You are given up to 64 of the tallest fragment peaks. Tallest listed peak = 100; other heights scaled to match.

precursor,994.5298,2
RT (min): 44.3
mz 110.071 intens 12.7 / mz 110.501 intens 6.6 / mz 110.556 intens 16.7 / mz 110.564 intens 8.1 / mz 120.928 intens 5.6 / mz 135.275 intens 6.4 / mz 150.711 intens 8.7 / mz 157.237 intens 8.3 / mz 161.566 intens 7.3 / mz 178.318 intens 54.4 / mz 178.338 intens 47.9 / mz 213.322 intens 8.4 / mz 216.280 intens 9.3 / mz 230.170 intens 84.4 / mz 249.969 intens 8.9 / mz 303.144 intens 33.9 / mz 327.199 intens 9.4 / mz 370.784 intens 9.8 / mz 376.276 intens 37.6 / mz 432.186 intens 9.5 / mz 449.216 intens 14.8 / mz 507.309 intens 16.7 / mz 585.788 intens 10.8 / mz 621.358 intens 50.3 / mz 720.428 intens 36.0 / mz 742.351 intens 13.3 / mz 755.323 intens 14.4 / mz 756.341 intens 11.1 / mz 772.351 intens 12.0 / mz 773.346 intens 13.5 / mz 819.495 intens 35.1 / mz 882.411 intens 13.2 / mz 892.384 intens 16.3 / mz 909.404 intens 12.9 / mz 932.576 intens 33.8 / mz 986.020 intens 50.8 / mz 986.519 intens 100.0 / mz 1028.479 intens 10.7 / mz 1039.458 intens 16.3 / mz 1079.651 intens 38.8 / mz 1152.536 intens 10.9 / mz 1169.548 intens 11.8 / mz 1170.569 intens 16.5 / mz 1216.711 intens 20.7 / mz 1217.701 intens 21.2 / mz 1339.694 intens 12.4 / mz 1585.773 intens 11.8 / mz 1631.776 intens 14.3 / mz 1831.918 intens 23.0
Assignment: YREWHHFLVVNMK[TMT6plex] - confident
Modified residues: a TMT 6/10/11-plex tag on K13; Molecular formula: C91[13C]4H139N24[15N]O20S; Monoisotopic mass: 1987.0453 Da; Precursor mass error: -0.2 ppm; Protein's organism: Homo sapiens; Order taken from the database: Y1-E3, W4-H5
Assignments:
imm(H)	110.071
tag ion	230.170
b2-NH3	303.144
y1	376.276
b3-NH3	432.186
b3	449.216
y2	507.309
y3	621.358
y4	720.428
b5-NH3	755.323
b5	772.351
y5	819.495
b6-NH3	892.384
b6	909.404
y6	932.576
parent-NH3^2	986.020
parent-NH3^2 iso1	986.519
b7-NH3	1039.458
y7	1079.651
b8-NH3	1152.536
b8	1169.548
y8	1216.711

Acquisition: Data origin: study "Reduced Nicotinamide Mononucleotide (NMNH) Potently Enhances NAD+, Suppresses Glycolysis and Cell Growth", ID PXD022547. The sample under study is from Homo sapiens. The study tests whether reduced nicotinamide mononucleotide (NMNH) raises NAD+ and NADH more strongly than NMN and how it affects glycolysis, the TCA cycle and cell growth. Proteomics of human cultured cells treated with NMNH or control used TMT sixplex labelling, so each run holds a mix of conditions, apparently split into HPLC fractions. Recorded for this sample: material: cultured cells. Digest: trypsin. Run on Orbitrap Fusion Lumos, fragmented with HCD.